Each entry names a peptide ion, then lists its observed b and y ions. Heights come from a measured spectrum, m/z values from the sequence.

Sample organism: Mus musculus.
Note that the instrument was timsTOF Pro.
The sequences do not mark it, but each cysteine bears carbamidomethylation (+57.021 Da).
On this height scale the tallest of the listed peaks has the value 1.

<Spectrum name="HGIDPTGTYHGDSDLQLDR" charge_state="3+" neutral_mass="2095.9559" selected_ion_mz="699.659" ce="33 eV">
<mzs>837.890 626.273 980.456 644.373 727.303 423.199 783.845 1018.480 710.329 779.368 568.760 738.839 669.789 308.172 578.273 659.805 540.249 942.432 846.432 895.403 621.299 961.929 847.874 951.945 531.289 961.458 678.321</mzs>
<intensities>1.000 0.673 0.635 0.603 0.596 0.590 0.570 0.545 0.474 0.461 0.455 0.449 0.442 0.436 0.436 0.436 0.404 0.378 0.365 0.359 0.353 0.346 0.295 0.295 0.256 0.192 0.077</intensities>
<assignment>"y15 2+" "b12 2+" "y18 2+" "y5" "b14 2+" "b4" "b15 2+" "y9" "y12 2+" "b8" "b11 2+" "y13 2+" "b13 2+" "b3" "y10 2+" "y11 2+" "b10 2+" "b9" "y7" "y16 2+" "b6" "b18 2+" "b16 2+" "y17 2+" "y4" "y8" "b7"</assignment>
</Spectrum>

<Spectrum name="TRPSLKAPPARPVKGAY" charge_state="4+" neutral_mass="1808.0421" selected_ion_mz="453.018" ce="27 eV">
<mzs>563.822 958.547 426.259 778.973 442.241 555.325 377.732 683.420 438.235 479.777 861.494 727.928 395.732 528.303 310.140 510.303 537.303 754.457 355.209 634.356 1055.600</mzs>
<intensities>1.000 0.687 0.599 0.571 0.511 0.456 0.450 0.439 0.423 0.412 0.412 0.401 0.390 0.330 0.275 0.258 0.253 0.247 0.214 0.209 0.132</intensities>
<assignment>"y11 2+" "y9" "b8 2+" "b15 2+" "b4" "b5" "b7 2+" "b6" "y4" "y9 2+" "y8" "y14 2+" "y7 2+" "y10 2+" "y3" "b10 2+" "y5" "b7" "b3" "y6" "y10"</assignment>
</Spectrum>

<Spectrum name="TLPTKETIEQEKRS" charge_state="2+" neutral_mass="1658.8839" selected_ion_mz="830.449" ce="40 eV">
<mzs>647.347 670.377 390.246 776.390 990.521 771.425 541.334 889.474 1013.551</mzs>
<intensities>1.000 0.808 0.692 0.667 0.628 0.539 0.397 0.256 0.154</intensities>
<assignment>"y5" "b6" "y3" "y6" "y8" "b7" "b5" "y7" "b9"</assignment>
</Spectrum>

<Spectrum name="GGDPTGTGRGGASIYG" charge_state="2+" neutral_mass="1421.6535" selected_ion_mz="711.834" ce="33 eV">
<mzs>799.369 938.469 1071.481 586.247 485.199 327.130 837.421 428.178 995.490 984.449</mzs>
<intensities>1.000 1.000 0.949 0.881 0.864 0.848 0.780 0.746 0.593 0.407</intensities>
<assignment>"b9" "y10" "b13" "b7" "b6" "b4" "y9" "b5" "y11" "b12"</assignment>
</Spectrum>